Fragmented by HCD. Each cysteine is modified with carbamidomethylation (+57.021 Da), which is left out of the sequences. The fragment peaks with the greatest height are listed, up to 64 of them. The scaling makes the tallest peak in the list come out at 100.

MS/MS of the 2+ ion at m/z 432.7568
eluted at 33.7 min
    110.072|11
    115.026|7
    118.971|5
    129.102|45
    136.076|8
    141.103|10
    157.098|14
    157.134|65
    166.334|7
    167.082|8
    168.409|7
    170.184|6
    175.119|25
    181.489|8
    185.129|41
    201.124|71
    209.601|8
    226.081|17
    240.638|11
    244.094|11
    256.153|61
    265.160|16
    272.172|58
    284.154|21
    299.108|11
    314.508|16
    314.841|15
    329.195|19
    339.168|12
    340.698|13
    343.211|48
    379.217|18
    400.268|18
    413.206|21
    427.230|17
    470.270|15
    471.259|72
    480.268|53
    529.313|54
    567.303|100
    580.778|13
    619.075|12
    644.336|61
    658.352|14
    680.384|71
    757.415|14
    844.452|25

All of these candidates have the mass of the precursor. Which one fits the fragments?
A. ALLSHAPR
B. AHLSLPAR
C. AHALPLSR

Option A: ALLSHAPR. Count of matched b and y ions: 10 for A, 2 for B and 1 for C.

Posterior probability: 99%
Assigned peaks: 567.303 is y5 | 680.384 is y6 | 201.124 is int. LS | 157.134 is a2 | 272.172 is y2 | 480.268 is y4 | 343.211 is y3 | 185.129 is b2 | 175.119 is y1 | 284.154 is y5(2+) | 340.698 is y6(2+) | 110.072 is immonium H | 240.638 is y4(2+)